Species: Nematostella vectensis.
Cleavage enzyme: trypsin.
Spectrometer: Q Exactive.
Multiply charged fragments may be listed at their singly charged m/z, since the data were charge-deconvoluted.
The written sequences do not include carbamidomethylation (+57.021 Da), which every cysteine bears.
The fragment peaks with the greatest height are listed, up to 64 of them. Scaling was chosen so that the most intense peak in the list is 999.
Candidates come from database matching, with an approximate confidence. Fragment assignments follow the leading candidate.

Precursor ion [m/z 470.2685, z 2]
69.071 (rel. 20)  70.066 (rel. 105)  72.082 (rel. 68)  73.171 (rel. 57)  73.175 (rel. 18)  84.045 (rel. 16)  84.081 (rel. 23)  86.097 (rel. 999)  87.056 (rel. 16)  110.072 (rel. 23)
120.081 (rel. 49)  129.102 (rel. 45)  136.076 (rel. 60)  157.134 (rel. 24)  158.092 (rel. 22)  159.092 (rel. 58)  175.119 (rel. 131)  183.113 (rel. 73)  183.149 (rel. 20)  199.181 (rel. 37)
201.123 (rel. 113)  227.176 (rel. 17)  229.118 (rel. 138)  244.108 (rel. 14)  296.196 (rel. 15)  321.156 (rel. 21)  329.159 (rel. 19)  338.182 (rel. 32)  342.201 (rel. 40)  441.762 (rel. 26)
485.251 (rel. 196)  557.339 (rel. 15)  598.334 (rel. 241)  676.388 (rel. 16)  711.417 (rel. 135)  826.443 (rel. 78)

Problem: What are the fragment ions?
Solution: L/I immonium = 86.097; y4 = 598.334; y3 = 485.251; b2 = 229.118; y5 = 711.417; y1 = 175.119; a2 = 201.123; y6 = 826.443; Y immonium = 136.076; F immonium = 120.081; b3 = 342.201; IL-28 internal = 199.181; y2 = 338.182; y1-17 = 158.092; y2-17 = 321.156; IL internal = 227.176

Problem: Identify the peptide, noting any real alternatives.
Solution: {"LDILFYR": "near certain"}

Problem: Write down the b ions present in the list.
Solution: b2 and b3.

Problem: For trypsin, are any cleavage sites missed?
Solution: Zero missed sites.